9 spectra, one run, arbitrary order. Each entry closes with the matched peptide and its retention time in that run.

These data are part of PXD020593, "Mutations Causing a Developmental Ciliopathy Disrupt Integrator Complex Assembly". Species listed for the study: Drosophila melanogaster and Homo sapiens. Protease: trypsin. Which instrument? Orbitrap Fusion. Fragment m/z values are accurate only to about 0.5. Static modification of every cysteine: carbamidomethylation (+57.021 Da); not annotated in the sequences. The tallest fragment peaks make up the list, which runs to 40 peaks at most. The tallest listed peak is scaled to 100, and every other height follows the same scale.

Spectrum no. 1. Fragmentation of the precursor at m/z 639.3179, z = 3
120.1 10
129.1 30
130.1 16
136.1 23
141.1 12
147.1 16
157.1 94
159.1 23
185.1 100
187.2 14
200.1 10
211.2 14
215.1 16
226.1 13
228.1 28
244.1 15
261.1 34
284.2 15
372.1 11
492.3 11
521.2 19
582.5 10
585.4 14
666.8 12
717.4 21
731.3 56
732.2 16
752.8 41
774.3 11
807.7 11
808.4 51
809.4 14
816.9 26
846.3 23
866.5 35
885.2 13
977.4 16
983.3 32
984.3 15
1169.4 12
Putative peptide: ALVQATYWHDPIMENK (prob. 0.99)
Identified fragments: b2 185.1, a2 157.1, y6 731.3, y12(2+) 752.8, y14(2+) 866.5, y2 261.1, y8 983.3, y1-H2O 129.1, y13(2+) 816.9, imm(W) 159.1, y7 846.3, imm(Y) 136.1, y11(2+) 717.4, y4 521.2, y1 147.1, y6 iso1 732.2, b3 284.2, y8 iso1 984.3, y2-NH3 244.1, y9(2+) 585.4, b15(2+) 885.2, y9 1169.4, y10(2+) 666.8, y3-H2O 372.1, y8(2+) 492.3
Eluted at 23.5 min

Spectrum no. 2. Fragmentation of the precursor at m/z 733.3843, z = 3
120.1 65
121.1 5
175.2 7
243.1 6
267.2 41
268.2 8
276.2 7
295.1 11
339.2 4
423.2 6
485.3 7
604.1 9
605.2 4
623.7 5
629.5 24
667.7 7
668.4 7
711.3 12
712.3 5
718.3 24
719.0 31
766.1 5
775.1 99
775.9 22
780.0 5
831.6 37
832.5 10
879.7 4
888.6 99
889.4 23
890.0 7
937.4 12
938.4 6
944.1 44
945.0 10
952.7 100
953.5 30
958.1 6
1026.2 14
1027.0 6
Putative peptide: FFQNILTQLRPEPEYFR (prob. 0.99)
Identified fragments: y15(2+) 952.7, y14(2+) 888.6, y12(2+) 775.1, imm(F) 120.1, a2 267.2, y13(2+) 831.6, y11(2+) 718.3, y15-H2O(3+) 629.5, y16(2+) 1026.2, y5 711.3, y7 937.4, b2 295.1, y9(2+) 604.1, y1 175.2, y3 485.3, b3 423.2, y3(2+) 243.1, y7 iso1 938.4, y5 iso1 712.3, y12-H2O(2+) 766.1
Eluted at 30.9 min

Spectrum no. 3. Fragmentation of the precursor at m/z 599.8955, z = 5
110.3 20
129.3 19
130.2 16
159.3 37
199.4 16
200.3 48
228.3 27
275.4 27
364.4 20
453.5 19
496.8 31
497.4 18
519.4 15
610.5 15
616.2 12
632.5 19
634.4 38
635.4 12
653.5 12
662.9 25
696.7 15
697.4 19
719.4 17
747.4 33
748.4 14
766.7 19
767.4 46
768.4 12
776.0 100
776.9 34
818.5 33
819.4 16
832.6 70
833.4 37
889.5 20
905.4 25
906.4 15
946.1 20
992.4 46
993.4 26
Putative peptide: ILHCENMDLHETGLINISGTIDEDKK (prob. 0.99)
Identified fragments: b13(2+) 776.0, b14(2+) 832.6, y9 or y18(2+) 992.4, b6 767.4, y5 634.4, y6 747.4, y9(2+) 496.8, y2 275.4, y8 905.4, b16(2+) 946.1, imm(H) 110.3, b3 364.4, b10(2+) 632.5, y8(2+) 453.5, a2 199.4, y11(2+) 610.5, y8 iso1 906.4, y4 519.4, y6 iso1 748.4, b6 iso1 768.4, b5 653.5
Eluted at 23.0 min

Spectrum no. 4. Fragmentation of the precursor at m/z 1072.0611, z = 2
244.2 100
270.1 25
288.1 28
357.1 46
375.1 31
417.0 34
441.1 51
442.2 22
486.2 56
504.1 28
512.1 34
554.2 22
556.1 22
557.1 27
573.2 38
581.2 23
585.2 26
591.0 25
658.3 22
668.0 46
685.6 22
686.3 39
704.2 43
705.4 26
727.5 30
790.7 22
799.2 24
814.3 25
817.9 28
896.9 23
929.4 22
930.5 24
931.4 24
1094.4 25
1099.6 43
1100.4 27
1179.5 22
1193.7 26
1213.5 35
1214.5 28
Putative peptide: SSEAESLIINGIDSAADLLPK (prob. 0.99)
Identified fragments: y2 244.2, b5-H2O 486.2, y3 357.1, b7 704.2, y11 1099.6, b7-H2O 686.3, b6-H2O 573.2, y12 1213.5, b4 375.1, y7 727.5, b5 504.1, y11 iso1 1100.4, y5 585.2, b6 591.0, y8 814.3, b9 930.5, b8-H2O 799.2, y9 929.4
Eluted at 39.1 min

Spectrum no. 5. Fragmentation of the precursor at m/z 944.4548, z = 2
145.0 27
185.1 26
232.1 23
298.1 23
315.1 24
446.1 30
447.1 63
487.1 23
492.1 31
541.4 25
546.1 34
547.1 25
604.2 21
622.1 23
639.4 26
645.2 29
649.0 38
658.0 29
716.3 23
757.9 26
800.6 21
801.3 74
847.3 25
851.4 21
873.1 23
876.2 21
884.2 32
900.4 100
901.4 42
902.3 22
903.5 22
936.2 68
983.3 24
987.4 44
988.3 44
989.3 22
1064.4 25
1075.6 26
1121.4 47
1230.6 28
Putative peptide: ADTPSSVDQSPSAVVGGTGR (prob. 0.99)
Identified fragments: y10 900.4, y17(2+) 801.3, parent-NH3(2+) 936.2, y5 447.1, b10 988.3, y11 987.4, y10 iso1 901.4, y6 546.1, b9-NH3 884.2, y7 645.2, y13 1230.6, y3-H2O 315.1, y8 716.3, y2 232.1, b10 iso1 989.3, y18(2+) 851.4
Eluted at 17.5 min

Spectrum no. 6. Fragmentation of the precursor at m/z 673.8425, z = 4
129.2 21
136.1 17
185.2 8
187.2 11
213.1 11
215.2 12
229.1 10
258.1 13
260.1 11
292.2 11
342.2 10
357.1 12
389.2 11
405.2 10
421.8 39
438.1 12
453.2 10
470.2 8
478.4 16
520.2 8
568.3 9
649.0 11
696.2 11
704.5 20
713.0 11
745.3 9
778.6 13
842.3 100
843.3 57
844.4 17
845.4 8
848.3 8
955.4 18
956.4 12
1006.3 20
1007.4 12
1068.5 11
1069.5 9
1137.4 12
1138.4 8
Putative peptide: YKVENVDSAMMQEVLLPGHLYQK (prob. 0.99)
Identified fragments: y7 842.3, y7 iso1 843.3, y7(2+) 421.8, b9 1006.3, y8 955.4, y8(2+) 478.4, y2-NH3 258.1, y13(2+) 778.6, b9 iso1 1007.4, b10 1137.4, y3 438.1, y8 iso1 956.4, b2 292.2, y11(2+) 649.0, y12(2+) 713.0, y9 1068.5, y6 745.3, y9 iso1 1069.5, b10 iso1 1138.4, b4 520.2, b7 848.3
Eluted at 26.9 min

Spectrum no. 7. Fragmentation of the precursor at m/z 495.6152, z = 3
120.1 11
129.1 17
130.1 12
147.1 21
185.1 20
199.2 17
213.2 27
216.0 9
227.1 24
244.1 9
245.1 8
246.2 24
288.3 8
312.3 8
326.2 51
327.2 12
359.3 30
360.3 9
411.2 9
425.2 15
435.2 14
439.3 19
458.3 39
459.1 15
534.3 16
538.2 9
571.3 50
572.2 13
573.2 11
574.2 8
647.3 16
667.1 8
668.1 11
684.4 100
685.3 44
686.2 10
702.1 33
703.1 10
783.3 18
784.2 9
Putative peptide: NTQDNEVLLVLVK (prob. 0.99)
Identified fragments: y6 684.4, y5 571.3, y6 iso1 685.3, y4 458.3, b6 702.1, y3 359.3, y2 246.2, y1 147.1, y5 iso1 572.2, b6 iso1 703.1, b2 216.0, y3 iso1 360.3
Eluted at 28.5 min

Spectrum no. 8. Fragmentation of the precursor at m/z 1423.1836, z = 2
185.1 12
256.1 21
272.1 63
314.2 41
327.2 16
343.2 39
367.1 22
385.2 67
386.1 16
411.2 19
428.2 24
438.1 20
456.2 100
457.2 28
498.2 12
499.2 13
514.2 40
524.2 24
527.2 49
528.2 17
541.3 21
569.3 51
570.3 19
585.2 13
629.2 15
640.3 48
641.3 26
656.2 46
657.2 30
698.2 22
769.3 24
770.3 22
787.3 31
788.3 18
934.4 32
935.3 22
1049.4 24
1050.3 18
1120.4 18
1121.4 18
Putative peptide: AAIEALAEPTDEQLAAMADFGTDELPR (prob. 0.99)
Identified fragments: b5 456.2, y3 or b4 385.2, y2 272.1, b6 569.3, b7 640.3, y4 514.2, y8 934.4, y7 787.3, b5 iso1 457.2, b7 iso1 641.3, y9 1049.4, a5 428.2, b8 769.3, y8 iso1 935.3, b4-H2O 367.1, b3 256.1, a6 541.3, b5-H2O 438.1, b6 iso1 570.3, y9 iso1 1050.3, y7 iso1 788.3, y10 1120.4, y5 629.2
Eluted at 35.5 min

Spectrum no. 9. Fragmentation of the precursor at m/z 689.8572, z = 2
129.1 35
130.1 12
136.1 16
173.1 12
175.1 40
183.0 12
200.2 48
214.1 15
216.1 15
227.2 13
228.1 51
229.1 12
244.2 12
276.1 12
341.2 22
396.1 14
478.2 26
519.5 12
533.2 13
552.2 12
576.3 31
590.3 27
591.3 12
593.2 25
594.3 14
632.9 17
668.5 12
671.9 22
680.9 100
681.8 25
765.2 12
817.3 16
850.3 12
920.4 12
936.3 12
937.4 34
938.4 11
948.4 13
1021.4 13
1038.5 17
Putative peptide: NLITATGDDFRR (prob. 0.99)
Identified fragments: parent-H2O(2+) 680.9, b2 228.1, a2 200.2, y1 175.1, y8 937.4, y10(2+) or y4-NH3 576.3, y3 478.2, y4 593.2, b3 341.2, y11(2+) 632.9, y9 1038.5, y8-NH3 920.4, y6 765.2, y8 iso1 938.4
Eluted at 17.8 min